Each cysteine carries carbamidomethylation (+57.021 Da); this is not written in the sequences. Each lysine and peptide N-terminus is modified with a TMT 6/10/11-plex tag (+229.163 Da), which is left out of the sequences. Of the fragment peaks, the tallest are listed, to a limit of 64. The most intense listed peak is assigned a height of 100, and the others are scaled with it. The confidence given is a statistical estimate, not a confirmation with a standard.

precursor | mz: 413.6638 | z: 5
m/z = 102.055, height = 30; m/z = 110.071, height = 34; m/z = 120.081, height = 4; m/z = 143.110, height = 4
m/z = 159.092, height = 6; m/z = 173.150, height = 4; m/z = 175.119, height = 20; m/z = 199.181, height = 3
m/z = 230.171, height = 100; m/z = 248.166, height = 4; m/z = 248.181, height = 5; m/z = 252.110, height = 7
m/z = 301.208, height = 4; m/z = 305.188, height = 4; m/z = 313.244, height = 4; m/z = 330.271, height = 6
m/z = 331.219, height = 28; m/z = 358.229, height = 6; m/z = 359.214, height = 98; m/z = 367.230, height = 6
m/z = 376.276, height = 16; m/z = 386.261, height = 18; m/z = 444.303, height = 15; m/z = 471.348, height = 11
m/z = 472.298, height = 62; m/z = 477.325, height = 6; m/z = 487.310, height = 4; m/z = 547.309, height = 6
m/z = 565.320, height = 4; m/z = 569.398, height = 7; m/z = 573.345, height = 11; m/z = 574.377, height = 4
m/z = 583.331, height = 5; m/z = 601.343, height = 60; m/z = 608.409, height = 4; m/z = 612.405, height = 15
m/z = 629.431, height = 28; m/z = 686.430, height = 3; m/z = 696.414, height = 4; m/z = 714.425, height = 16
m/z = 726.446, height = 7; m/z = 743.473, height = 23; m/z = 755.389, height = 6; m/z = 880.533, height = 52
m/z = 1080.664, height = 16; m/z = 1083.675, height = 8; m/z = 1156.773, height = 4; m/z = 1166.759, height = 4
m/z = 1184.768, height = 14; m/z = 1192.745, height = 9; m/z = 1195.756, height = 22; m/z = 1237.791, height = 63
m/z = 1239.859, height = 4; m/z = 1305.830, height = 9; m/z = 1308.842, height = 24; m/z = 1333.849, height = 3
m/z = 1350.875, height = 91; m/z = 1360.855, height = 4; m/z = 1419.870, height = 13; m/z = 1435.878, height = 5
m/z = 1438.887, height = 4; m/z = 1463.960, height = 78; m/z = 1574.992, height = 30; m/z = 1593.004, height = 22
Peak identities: y1 at 175.12; y3 at 629.43; y4 at 743.47; y5 at 880.53; y6 at 1237.79; y7 at 1350.88; y8 at 1463.96; y9 at 1593.00; b1 at 359.21; b2 at 472.30; b3 at 601.34; b4 at 714.43; b6 at 1184.77; b8 at 1435.88; y3-NH3 at 612.41; y4-NH3 at 726.45; y7-NH3 at 1333.85; y9-H2O at 1574.99; b3-H2O at 583.33; b4-H2O at 696.41; b6-H2O at 1166.76; a1 at 331.22; a2 at 444.30; a3 at 573.35; a4 at 686.43; a6 at 1156.77; HN internal at 252.11; LK internal at 471.35; LKH internal at 608.41; immonium E at 102.06; immonium H at 110.07; intact tag at 230.17
Shortlist:
  ELELLKHNPKR, probability 99%
Mods: only the fixed ones
Formula: C85[13C]12H165N22[15N]3O23
Monoisotopic mass: 2063.2824 Da
Matched intensity: 79%
Protein match: Ubiquitin carboxyl-terminal hydrolase 22 (USP22, Q9UPT9)
Taxon: Homo sapiens
Order not fixed by the main ion series: P9-K10

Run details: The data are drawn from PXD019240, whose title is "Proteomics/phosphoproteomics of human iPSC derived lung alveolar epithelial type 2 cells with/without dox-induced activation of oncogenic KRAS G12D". The sample comes from Homo sapiens. Conditions of this sample: strain: iPSC line with NKX2-1 GFP and SFTPC tdTomato reporters; material: iPSC-derived alveolar epithelial type 2 cells; genotype: doxycycline-inducible KRAS G12D in AAVS1; extract: whole proteome; tmt mix: doxycycline vs vehicle. The peptides come from proteins digested with trypsin. Analysis was carried out on Q Exactive HF-X. Fragment m/z values are singly charged equivalents where a charge could be assigned, and as recorded otherwise.